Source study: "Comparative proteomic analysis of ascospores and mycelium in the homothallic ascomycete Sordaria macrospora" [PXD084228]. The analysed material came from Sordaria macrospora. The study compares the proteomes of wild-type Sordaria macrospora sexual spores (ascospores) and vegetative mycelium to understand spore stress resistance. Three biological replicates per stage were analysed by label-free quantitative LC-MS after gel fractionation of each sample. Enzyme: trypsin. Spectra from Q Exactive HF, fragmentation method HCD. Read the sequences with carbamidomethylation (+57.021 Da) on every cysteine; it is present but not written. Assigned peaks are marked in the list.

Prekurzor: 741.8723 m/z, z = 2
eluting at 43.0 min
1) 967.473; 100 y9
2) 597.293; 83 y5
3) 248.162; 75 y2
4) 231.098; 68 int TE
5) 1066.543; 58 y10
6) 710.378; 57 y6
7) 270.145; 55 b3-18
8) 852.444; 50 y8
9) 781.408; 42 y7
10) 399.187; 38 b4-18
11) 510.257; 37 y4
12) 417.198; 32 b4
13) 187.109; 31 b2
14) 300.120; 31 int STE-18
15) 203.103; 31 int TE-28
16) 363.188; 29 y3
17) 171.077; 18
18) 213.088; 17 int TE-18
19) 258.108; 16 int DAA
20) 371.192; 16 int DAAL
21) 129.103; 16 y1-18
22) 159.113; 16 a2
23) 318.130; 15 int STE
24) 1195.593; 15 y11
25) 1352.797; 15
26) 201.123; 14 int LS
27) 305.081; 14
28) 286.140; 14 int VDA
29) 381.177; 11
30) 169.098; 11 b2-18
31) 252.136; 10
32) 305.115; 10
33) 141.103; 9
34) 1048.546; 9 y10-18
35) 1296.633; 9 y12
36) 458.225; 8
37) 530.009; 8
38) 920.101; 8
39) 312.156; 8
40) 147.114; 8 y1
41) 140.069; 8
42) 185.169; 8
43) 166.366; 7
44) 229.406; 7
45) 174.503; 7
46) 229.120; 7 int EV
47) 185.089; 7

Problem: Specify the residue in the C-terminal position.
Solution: K, lysine.

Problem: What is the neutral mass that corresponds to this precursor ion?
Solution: (m/z − 1.00728) × 2 = 1481.730 Da.

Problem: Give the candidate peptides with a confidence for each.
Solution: {"VSTEVDAALSFDTK": "99%"}

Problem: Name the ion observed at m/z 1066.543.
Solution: The peak at m/z 1066.543 belongs to y10, i.e. the last 10 residues (VDAALSFDTK), charge 1+.

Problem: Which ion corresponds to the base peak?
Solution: mz=967.473; ion=y9; description=the last 9 residues (DAALSFDTK), charge 1+